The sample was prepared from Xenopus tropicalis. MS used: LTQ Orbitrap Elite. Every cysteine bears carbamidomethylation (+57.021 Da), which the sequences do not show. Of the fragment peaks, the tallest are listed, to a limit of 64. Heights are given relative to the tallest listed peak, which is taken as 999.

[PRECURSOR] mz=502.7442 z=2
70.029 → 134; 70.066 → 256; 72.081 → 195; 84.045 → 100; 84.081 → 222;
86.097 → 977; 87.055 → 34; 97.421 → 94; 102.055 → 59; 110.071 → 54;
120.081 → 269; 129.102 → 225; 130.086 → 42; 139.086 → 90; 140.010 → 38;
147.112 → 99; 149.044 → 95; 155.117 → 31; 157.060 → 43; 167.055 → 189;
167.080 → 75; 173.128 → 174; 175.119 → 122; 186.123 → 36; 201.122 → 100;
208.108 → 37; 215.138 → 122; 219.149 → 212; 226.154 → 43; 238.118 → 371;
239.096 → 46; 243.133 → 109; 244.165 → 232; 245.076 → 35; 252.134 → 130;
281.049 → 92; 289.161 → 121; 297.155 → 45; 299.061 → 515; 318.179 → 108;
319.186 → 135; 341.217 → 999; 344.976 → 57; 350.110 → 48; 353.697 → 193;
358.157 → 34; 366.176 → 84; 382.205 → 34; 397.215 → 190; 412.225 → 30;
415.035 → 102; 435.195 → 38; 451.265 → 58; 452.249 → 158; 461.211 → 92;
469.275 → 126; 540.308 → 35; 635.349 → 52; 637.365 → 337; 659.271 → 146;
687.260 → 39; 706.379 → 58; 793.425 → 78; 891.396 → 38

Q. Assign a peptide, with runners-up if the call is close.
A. LSS(ph)PAQPPK, near certain

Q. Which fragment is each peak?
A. 70.066 (P immonium); 84.045 (Q-NH3 immonium); 84.081 (K-NH3 immonium); 86.097 (L/I immonium); 129.102 (y1-H2O+); 130.086 (y1-NH3+); 147.112 (y1+); 173.128 (a2+); 201.122 (b2+); 226.154 (y2-H2O+); 244.165 (y2+); 297.155 (int. PAQ); 319.186 (y6++); 341.217 (y3+); 350.110 (b3-H2O+); 353.697 (y7-H3PO4++); 397.215 (y8-H3PO4++); 451.265 (y4-H2O+); 452.249 (y4-NH3+); 469.275 (y4+); 540.308 (y5+); 637.365 (y6+); 706.379 (y7-H3PO4+); 793.425 (y8-H3PO4+); 891.396 (y8+)

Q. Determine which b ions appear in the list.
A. b2.

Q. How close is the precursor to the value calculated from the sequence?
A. The deviation from the calculated m/z of 502.7443 is -0.1 ppm.

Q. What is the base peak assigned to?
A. m/z 341.217 represents y3+, namely the last 3 residues (PPK), charge 1+.

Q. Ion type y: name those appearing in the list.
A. y1, y2, y3, y4, y5, y6 and y8.